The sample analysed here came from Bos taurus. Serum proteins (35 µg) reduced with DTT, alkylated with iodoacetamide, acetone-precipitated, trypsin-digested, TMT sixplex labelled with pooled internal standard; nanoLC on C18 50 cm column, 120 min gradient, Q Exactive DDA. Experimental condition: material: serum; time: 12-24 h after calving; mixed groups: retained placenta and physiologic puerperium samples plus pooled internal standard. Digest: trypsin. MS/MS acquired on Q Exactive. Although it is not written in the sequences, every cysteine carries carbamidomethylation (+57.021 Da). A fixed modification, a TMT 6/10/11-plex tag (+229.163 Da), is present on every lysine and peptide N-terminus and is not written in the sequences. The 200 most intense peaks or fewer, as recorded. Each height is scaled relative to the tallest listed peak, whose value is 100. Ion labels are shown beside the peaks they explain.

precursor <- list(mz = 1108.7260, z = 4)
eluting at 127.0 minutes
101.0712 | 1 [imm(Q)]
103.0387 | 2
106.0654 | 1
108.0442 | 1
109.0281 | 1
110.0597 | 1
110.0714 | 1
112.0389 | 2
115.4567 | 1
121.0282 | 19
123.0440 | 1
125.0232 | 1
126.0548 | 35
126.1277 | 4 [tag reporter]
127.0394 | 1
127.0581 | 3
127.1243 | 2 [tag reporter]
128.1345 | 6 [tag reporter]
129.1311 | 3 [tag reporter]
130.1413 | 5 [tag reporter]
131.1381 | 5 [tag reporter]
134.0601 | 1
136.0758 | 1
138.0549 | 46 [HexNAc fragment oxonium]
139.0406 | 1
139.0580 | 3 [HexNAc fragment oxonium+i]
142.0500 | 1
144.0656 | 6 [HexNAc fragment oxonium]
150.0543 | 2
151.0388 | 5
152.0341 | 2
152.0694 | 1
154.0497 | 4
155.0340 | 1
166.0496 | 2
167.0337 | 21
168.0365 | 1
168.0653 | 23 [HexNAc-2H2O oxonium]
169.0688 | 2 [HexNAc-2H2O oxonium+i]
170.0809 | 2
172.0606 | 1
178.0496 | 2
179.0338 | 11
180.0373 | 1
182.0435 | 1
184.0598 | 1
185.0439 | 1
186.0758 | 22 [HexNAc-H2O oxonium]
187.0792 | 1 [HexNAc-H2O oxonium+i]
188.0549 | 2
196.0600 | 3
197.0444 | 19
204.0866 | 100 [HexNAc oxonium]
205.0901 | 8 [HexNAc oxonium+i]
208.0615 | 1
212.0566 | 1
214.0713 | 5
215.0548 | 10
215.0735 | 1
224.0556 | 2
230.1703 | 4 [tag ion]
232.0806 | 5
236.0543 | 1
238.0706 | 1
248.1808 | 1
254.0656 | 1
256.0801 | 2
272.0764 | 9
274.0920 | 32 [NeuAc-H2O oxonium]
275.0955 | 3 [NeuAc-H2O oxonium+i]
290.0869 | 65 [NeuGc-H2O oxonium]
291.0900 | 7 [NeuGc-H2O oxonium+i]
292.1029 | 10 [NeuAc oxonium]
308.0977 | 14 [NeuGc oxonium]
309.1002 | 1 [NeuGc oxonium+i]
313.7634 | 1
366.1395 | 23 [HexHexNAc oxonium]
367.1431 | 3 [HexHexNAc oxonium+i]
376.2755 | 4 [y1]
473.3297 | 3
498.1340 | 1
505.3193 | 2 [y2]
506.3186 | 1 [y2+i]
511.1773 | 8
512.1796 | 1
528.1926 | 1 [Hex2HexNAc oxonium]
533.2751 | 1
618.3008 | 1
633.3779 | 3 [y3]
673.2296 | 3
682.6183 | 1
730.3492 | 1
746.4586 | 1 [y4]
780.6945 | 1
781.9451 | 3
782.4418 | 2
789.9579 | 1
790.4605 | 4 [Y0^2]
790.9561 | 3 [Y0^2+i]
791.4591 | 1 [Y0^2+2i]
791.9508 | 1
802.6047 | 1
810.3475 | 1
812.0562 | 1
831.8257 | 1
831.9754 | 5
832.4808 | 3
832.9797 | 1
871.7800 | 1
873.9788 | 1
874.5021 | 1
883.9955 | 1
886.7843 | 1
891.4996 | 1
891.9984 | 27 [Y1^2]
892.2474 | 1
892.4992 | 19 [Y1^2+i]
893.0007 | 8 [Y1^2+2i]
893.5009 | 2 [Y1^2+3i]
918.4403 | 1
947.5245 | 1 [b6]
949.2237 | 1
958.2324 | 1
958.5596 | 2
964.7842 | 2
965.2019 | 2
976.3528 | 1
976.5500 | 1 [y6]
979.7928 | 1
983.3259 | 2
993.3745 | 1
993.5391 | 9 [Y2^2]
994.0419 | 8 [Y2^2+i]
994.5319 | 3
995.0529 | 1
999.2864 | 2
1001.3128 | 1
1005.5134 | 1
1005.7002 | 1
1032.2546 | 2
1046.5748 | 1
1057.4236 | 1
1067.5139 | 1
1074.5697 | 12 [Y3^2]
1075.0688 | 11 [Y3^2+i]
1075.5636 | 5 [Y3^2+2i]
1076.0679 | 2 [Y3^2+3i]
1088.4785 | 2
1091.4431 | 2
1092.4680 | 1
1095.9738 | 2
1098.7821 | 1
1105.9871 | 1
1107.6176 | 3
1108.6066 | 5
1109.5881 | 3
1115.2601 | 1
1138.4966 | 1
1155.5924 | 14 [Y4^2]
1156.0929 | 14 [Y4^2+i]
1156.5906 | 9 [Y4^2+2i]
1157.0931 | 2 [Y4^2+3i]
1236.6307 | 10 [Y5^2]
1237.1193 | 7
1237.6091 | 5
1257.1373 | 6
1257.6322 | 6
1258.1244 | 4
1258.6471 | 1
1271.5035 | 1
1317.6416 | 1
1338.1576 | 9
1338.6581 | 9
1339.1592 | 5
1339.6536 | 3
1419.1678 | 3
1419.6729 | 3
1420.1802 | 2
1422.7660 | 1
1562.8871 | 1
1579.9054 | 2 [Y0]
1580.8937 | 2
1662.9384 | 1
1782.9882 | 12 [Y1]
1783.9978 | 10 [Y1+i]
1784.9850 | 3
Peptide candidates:
- FN[Glycan:HexNAc4Hex7NeuAc1NeuGc2]LTEIQEK (confidence 90%)
Mods: an N-glycan of composition HexNAc4Hex7NeuAc1NeuGc2 on N2 | Elemental formula: C173[13C]8H293N21[15N]2O102 | Calculated mass: 4430.8656 Da | Precursor error: +2.1 ppm | Bond coverage: 5 of 8 | Neutral mass: 4430.875 Da | Order not shown by the fragments: F1-L3, T4-E5